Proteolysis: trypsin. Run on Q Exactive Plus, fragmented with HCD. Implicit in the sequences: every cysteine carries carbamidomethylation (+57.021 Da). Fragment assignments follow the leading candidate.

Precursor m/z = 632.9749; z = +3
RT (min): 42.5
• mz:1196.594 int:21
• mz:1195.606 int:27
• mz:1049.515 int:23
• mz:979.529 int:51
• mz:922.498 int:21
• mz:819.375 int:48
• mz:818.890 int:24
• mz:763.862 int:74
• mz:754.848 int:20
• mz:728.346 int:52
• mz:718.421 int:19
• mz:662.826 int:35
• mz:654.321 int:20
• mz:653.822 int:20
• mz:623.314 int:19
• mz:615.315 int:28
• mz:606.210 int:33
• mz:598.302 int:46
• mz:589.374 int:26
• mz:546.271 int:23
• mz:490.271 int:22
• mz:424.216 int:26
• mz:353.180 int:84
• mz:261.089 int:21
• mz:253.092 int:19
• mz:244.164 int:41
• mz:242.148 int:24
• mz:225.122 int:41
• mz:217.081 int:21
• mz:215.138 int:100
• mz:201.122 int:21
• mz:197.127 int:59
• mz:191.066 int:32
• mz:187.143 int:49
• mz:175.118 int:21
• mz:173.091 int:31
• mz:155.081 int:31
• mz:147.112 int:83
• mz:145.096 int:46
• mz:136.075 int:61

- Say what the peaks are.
  147.112 -> y1 +K | 589.374 -> y5 | 718.421 -> y6 +E | 922.498 -> y8 +GF | 979.529 -> y9 +G | 490.271 -> y9²⁺ | 1195.606 -> y11 +SE | 598.302 -> y11²⁺ | 662.826 -> y12²⁺ +E | 728.346 -> y13²⁺ +M | 763.862 -> y14²⁺ +A | 546.271 -> y10-NH3²⁺ | 653.822 -> y12-H2O²⁺ | 654.321 -> y12-NH3²⁺ | 754.848 -> y14-H2O²⁺ | 818.890 -> y15-H2O²⁺ | 819.375 -> y15-NH3²⁺ | 225.122 -> b2-H2O | 353.180 -> b3-H2O | 424.216 -> b4-H2O | 215.138 -> a2 | 217.081 -> int(ES) | 242.148 -> int(LQ) | 261.089 -> int(ME)

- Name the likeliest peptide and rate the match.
  ELQAMESEGGFEGRTKK 99%

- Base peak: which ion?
  Peak at m/z 215.138, assigned a2: the first 2 residues (EL), charge 1+, minus CO.